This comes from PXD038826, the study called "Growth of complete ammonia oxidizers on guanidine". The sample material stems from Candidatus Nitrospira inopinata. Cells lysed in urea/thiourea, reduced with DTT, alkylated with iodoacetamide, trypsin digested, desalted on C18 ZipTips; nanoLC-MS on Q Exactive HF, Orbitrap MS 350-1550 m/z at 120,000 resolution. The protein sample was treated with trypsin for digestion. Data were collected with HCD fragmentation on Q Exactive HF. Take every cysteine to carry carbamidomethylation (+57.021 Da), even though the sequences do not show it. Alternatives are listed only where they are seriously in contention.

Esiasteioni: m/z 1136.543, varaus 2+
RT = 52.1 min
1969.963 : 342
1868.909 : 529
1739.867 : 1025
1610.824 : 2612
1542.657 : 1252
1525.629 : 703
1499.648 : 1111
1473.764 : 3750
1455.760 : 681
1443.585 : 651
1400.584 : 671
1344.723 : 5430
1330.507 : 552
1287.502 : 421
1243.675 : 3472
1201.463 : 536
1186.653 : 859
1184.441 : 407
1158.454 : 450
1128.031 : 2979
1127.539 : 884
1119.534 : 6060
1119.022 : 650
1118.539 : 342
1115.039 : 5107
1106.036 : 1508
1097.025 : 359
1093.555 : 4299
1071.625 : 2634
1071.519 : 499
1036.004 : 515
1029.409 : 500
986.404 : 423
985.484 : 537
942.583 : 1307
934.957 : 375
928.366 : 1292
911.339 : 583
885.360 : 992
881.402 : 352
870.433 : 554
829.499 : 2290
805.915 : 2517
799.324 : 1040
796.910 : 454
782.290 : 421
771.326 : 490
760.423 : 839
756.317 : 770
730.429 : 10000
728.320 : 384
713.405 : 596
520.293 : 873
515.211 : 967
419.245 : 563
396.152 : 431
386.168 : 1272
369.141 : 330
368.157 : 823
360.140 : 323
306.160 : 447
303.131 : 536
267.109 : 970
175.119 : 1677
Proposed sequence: (+43.01)-SATTEEHETGDEIVPLTLMR, probability 60%
Matched peaks: y1 +R 175.119; y2 +M 306.160; y3 +L 419.245; y4 +T 520.293; y6 +PL 730.429; y7 +V 829.499; y8 +I 942.583; y9 +E 1071.625; y10 +D 1186.653; y11 +G 1243.675; y12 +T 1344.723; y13 +E 1473.764; y14 +H 1610.824; y14(2+) 805.915; y15 +E 1739.867; y15(2+) 870.433; y16 +E 1868.909; y16(2+) 934.957; y17 +T 1969.963; y17(2+) 985.484; y18(2+) +T 1036.004; y19(2+) +A 1071.519; b3 +(+43.01)-SAT 303.131; b7 799.324; b8 +E 928.366; b9 +T 1029.409; b11 +GD 1201.463; b12 +E 1330.507; b13 +I 1443.585; b14 +V 1542.657; y6-NH3 713.405; y13-H2O 1455.760; y14-H2O(2+) 796.910; b4-H2O 386.168; b5-H2O 515.211; a7 771.326; parent-H2O(2+) 1127.539; parent-NH3(2+) 1128.031; int EH 267.109; int TEE 360.140; int HET 368.157; int EEH 396.152